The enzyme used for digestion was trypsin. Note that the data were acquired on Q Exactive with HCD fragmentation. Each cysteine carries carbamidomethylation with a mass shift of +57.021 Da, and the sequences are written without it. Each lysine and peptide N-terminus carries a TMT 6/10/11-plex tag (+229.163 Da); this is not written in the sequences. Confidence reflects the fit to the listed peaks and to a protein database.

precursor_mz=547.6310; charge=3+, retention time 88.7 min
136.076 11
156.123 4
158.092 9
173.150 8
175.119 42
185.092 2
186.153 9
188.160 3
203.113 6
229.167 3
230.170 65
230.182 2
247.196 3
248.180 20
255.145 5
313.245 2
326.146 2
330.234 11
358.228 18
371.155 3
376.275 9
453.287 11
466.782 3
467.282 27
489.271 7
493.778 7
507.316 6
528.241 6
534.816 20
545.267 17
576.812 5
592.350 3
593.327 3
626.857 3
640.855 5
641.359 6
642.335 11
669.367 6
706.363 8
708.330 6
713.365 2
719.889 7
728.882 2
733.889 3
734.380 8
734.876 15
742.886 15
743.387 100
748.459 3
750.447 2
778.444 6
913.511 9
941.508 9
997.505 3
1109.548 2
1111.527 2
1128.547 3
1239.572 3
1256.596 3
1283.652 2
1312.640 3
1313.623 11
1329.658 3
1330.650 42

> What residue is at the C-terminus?
That is arginine (R).

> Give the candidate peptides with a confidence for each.
QMSKYPSGER (near certain, 99%)

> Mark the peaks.
230.17 tag ion, 175.12 y1, 467.28 b4++, 358.23 b1, 545.27 y5, 642.34 y9++, 330.23 a1, 136.08 Y immonium, 158.09 y1-NH3, 489.27 b2, 528.24 y5-NH3, 669.37 b8++, 708.33 y6, 641.36 b7++ iso1, 576.81 y8++, 640.86 b7++, 371.16 int(PSGE), 733.89 b9++, 1283.65 y9

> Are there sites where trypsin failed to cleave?
1, C-terminal to K4.

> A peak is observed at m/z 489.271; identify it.
It is b2 at m/z 489.271: the first 2 residues (QM), charge 1+.

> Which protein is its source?
Complement factor H-related protein 1 (CFHR1, Q03591), residues 162 to 171; it is shared, with other genes numbering 1.